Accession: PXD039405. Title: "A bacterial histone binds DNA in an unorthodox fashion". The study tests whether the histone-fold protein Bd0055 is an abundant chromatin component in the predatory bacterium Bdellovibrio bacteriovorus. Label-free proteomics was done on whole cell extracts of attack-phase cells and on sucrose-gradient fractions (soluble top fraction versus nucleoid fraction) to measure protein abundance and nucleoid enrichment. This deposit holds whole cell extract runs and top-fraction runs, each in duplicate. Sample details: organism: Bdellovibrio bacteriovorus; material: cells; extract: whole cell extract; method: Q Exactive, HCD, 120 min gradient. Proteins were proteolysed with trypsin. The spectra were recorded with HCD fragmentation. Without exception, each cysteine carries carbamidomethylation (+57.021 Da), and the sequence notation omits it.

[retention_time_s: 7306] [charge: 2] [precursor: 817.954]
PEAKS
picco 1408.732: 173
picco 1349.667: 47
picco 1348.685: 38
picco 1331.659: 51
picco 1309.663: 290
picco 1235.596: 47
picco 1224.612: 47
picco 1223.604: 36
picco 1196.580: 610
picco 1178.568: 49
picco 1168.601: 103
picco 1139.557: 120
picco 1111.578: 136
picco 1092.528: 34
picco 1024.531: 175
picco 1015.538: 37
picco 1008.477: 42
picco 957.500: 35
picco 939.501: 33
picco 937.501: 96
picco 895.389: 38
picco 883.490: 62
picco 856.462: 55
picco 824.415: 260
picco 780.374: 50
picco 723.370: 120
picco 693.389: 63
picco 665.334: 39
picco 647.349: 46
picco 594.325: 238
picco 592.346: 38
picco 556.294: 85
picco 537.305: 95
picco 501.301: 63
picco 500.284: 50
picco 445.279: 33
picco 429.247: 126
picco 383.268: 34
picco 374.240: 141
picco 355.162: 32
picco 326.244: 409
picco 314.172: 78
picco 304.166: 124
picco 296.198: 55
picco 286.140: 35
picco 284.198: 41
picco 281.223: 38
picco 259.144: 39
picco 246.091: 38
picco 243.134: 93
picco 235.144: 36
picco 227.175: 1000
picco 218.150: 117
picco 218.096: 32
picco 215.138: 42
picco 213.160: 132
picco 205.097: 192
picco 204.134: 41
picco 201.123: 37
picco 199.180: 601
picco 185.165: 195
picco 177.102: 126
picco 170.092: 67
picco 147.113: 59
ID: LIVLGDSLTEGYGVAK
Match probability: 0.99
Also possible: none found
Chemical formula: C74H123N17O24
Monoisotopic mass: 1633.8927 Da
Explained intensity: 67%
Backbone bonds with an ion: 13 of 15
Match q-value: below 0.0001
Precursor neutral mass: 1633.893 Da
Peak assignments:
- 147.113: y1
- 218.150: y2
- 374.240: y4
- 537.305: y5
- 594.325: y6
- 723.370: y7
- 824.415: y8
- 937.501: y9
- 1024.531: y10
- 1139.557: y11
- 1196.580: y12
- 1309.663: y13
- 1408.732: y14
- 227.175: b2
- 326.244: b3
- 201.123: y2-NH3
- 1178.568: y12-H2O
- 199.180: a2
- 185.165: internal IV-CO
- 213.160: internal IV
- 215.138: internal LT
- 286.140: internal LGD
- 383.268: internal IVLG
Probable co-eluting peptide: LEAVSFDQVFAPGQK (2+), giving b2 243.134, b3 314.172, y4 429.247, y5 500.284, y6 647.349, y11 1223.604